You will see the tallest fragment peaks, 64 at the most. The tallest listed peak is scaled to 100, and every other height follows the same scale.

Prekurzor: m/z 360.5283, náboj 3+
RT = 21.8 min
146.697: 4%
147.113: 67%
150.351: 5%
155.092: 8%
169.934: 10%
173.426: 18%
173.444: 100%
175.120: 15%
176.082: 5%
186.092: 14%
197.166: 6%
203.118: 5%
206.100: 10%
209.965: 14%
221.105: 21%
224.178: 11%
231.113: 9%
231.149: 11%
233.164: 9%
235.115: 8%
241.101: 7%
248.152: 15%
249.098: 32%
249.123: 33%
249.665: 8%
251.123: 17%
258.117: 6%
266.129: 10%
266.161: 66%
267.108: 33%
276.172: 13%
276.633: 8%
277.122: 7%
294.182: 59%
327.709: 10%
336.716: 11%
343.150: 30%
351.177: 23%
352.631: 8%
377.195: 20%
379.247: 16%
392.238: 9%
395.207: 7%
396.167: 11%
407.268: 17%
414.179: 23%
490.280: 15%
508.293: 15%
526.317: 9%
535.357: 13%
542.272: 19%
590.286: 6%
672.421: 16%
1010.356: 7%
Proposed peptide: MFEHKIFK
Match confidence: 99%
Elemental formula: C52H78N12O11S
Calculated monoisotopic mass: 1078.5634 Da
Neutral mass: 1078.563 Da
What each peak is: 147.113 y1; 251.123 a2; 276.172 y2-18; 294.182 y2; 336.716 y5^2+; 377.195 int EHK-18; 379.247 int HKI; 395.207 int EHK; 396.167 int FEH-18; 407.268 y3; 414.179 int FEH; 526.317 int HKIF; 535.357 y4; 542.272 int FEHK; 672.421 y5

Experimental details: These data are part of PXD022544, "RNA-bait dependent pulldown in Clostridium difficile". The sample was prepared from Clostridioides difficile 630. Sample details: strain: 630; material: cell lysate; extract: RNA-bait pull-down eluate (streptavidin beads). Digest: trypsin. Instrument: Orbitrap Fusion, HCD.